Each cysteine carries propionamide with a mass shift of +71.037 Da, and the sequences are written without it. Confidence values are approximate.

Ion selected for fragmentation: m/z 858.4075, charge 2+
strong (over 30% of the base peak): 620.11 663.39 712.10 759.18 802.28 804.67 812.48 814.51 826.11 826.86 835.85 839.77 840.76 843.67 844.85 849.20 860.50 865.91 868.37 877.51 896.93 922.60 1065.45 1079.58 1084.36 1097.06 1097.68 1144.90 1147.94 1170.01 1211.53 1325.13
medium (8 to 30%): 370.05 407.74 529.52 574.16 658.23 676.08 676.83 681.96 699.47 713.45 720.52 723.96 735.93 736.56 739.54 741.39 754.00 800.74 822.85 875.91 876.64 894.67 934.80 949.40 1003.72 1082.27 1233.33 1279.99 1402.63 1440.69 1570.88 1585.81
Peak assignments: y7 at 804.67 | y10 at 1211.53 | y12++ at 720.52 | y13++ at 802.28 | b5 at 620.11 | b9 at 1084.36 | b12 at 1440.69 | precursor-H2O++ at 849.20
Sequences that fit:
1) IYDIDYETAAREEK	0.99
Formula: C75H114N18O28; Monoisotopic mass: 1714.8050 Da; Error: -2.6 ppm; Bond coverage: 7 of 13; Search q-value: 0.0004; Species: Eubacterium maltosivorans; Observed mass: 1714.800 Da

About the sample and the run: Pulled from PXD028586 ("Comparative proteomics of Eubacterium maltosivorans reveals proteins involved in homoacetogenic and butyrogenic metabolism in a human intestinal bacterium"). Source species: Eubacterium maltosivorans. Cells harvested at late exponential phase; in-stage-tip preparation with DTT reduction, acrylamide alkylation, on-tip trypsin digestion on C18 membranes; nanoLC-MS/MS on an LTQ-Orbitrap XL. Recorded for this sample: material: cells; time: late exponential phase. Protease used: trypsin. MS/MS fragmentation: CID. Fragment tolerance: 0.5 m/z.